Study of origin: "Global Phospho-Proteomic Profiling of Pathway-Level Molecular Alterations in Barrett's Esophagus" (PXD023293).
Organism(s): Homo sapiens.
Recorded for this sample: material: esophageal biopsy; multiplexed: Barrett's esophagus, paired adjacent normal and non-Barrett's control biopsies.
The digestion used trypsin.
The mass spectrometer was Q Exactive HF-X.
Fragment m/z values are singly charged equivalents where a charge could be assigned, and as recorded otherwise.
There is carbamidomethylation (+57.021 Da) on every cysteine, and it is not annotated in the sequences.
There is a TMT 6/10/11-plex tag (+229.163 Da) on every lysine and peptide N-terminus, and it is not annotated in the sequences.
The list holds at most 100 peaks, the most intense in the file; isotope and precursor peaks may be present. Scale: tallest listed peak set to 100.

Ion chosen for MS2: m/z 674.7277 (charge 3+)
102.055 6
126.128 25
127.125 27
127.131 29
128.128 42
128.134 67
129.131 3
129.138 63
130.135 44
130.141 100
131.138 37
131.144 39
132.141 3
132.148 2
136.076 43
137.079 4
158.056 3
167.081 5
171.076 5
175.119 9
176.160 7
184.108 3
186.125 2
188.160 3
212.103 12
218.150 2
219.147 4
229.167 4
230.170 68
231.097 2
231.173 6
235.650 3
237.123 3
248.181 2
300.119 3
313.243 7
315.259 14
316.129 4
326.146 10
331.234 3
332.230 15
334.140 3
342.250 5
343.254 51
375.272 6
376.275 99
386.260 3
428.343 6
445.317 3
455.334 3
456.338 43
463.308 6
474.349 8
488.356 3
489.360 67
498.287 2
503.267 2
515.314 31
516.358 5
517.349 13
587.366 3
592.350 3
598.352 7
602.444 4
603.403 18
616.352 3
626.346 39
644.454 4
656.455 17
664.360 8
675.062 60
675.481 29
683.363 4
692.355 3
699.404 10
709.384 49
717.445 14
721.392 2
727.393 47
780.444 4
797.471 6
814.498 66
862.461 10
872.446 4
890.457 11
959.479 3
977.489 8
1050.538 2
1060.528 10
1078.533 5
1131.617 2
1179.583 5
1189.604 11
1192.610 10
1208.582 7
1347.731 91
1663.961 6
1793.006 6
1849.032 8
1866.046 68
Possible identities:
#1 EGSLLSKQEESK - 0.90
Elemental formula: C79[13C]12H155N18[15N]3O29 | Monoisotopic mass: 2021.1613 Da | Precursor mass error: -0.0 ppm | Intensity explained: 39% | Cleavages seen: 8 of 11 | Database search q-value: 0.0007 | Source protein: DNA fragmentation factor subunit alpha (DFFA, O00273) | Position in protein: 202-213 | Residues the ladder does not order: G2-S3, L5-K7
Peak identities:
immonium E	102.055
tag reporter	126.128
tag reporter	127.125
tag reporter	127.131
tag reporter	128.128
tag reporter	128.134
tag reporter	129.131
tag reporter	129.138
tag reporter	130.135
tag reporter	130.141
tag reporter	131.138
tag reporter	131.144
tag reporter M+1	132.141
tag reporter M+1	132.148
whole tag	230.170
whole tag M+1	231.173
y1	376.275
y2	463.308
b3	503.267
b7++	587.366
y3	592.350
b4	616.352
y4	721.392
b10++	780.444
y11	1663.961